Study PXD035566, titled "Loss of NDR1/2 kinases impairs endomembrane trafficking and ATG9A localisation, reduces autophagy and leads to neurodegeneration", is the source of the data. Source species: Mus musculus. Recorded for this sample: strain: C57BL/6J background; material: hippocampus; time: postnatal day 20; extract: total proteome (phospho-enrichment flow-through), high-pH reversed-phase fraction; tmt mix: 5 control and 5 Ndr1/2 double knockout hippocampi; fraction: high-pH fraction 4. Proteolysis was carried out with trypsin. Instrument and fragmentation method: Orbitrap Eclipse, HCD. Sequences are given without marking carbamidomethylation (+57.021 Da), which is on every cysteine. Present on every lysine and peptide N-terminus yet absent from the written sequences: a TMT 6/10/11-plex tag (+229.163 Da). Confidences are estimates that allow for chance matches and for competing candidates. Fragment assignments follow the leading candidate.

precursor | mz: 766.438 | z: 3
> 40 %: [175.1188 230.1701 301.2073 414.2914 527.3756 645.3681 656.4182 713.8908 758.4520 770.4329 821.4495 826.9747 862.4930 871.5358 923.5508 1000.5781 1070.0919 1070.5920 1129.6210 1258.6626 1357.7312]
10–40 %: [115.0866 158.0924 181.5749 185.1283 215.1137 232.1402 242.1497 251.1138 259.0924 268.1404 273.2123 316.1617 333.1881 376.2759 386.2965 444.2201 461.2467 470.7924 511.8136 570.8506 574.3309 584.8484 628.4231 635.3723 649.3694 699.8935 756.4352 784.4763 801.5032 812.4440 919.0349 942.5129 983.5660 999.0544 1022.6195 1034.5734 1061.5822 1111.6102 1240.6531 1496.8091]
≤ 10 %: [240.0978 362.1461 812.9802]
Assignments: 175.1188 -> y1, 232.1402 -> y2, 333.1881 -> y3, 461.2467 -> y4, 574.3309 -> y5, 645.3681 -> y6, 758.4520 -> y7, 871.5358 -> y8, 1000.5781 -> y9, 1129.6210 -> y10, 1258.6626 -> y11, 1357.7312 -> y12, 821.4495 -> y14²⁺, 942.5129 -> y16²⁺, 999.0544 -> y17²⁺, 301.2073 -> b1, 414.2914 -> b2, 527.3756 -> b3, 656.4182 -> b4, 784.4763 -> b5, 470.7924 -> b6²⁺, 584.8484 -> b8²⁺, 649.3694 -> b9²⁺, 713.8908 -> b10²⁺, 770.4329 -> b11²⁺, 826.9747 -> b12²⁺, 862.4930 -> b13²⁺, 919.0349 -> b14²⁺, 158.0924 -> y1-NH3, 215.1137 -> y2-NH3, 316.1617 -> y3-NH3, 444.2201 -> y4-NH3, 1111.6102 -> y10-H2O, 1240.6531 -> y11-H2O, 1496.8091 -> y13-NH3, 812.4440 -> y14-H2O²⁺, 923.5508 -> b6-NH3, 1022.6195 -> b7-NH3, 511.8136 -> b7-NH3²⁺, 273.2123 -> a1, 386.2965 -> a2, 628.4231 -> a4, 185.1283 -> internal LA, 242.1497 -> internal LQ, 259.0924 -> internal EE, 230.1701 -> intact tag
Leading candidate: ALLEQRVEEELLALQTGR, probability 99%
Mods: only the fixed ones | Calculated mass: 2296.2953 Da | Neutral mass: 2296.292 Da | Order not shown by the fragments: none